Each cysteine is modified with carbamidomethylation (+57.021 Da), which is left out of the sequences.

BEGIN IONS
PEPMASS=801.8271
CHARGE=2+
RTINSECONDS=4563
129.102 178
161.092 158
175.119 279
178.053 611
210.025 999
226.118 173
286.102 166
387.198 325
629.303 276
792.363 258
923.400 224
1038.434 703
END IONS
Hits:
#1 TSDNFDMYNGAPDR (strong, 90%)
Mods: none | Elemental formula: C66H95N19O26S | Calculated mass: 1601.6416 Da | Bonds covered: 6 of 13 | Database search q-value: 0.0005 | Protein's organism: Pseudomonas aeruginosa | Neutral mass: 1601.640 Da | Residues the ladder does not order: T1-F5, N9-A11, P12-D13
Fragment assignments:
y9 1038.434
y3 387.198
y1 175.119
y6 629.303
y7 792.363
y8 923.400
internal GAP 226.118
b3-H2O 286.102
a2 161.092

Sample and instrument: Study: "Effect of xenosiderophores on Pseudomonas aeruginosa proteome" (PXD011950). The sample comes from Pseudomonas aeruginosa PAO1. Conditions of this sample: strain: PAO1; material: cell lysate; medium: iron-starvation medium. The digesting enzyme was trypsin. Acquisition instrument: Q Exactive.